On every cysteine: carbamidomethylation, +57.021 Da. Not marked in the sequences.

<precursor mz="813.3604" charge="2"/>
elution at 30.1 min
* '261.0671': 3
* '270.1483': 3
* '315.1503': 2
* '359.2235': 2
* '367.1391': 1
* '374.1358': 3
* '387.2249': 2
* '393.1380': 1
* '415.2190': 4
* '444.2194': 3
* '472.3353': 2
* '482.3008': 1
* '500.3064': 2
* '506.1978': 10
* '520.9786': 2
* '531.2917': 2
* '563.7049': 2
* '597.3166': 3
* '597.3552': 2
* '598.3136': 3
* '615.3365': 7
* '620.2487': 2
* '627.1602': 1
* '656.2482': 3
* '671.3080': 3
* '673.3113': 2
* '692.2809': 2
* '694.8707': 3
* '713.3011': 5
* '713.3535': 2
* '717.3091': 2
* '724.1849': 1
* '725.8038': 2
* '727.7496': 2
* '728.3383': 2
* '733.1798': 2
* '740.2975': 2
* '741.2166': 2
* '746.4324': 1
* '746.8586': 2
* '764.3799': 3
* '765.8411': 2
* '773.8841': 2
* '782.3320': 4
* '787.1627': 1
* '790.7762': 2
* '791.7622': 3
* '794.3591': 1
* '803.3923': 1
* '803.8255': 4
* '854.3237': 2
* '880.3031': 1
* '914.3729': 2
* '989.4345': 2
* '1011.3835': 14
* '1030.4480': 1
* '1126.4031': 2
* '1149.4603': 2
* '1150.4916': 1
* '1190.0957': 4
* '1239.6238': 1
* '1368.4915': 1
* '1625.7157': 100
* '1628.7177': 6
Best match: TVSVLDPY[Phospho]Y[Phospho]RPR 90%
PTMs: phosphorylation on Y8 and phosphorylation on Y9
Elemental formula: C67H106N18O25P2
Monoisotopic mass: 1624.7052 Da
Precursor mass error: +0.7 ppm
Matched intensity: 62%
Bonds covered: 5 of 11
Species: Homo sapiens
Residues whose order the peaks leave open: T1-V2, S3-V4, P7-Y8, Y9-R12
Identified fragments:
  671.3080 y4
  1011.3835 y6 +PY[Phospho]
  506.1978 y6 2+
  1126.4031 y7 +D
  563.7049 y7 2+
  620.2487 y8 2+ +L
  713.3011 y10 2+ +SV
  387.2249 b4
  500.3064 b5 +L
  615.3365 b6 +D
  270.1483 b3-H2O
  482.3008 b5-H2O
  597.3166 b6-H2O
  717.3091 b11-H2O 2+
  764.3799 prec-H3PO4 2+
  1625.7157 prec
  415.2190 internal SVLD

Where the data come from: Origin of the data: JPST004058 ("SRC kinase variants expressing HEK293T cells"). The biological material was derived from Homo sapiens. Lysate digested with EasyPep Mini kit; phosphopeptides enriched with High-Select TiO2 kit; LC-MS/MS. The sample: strain: HEK293T; material: cell lysate; extract: TiO2 phosphopeptide enrichment. The proteins were cleaved with trypsin.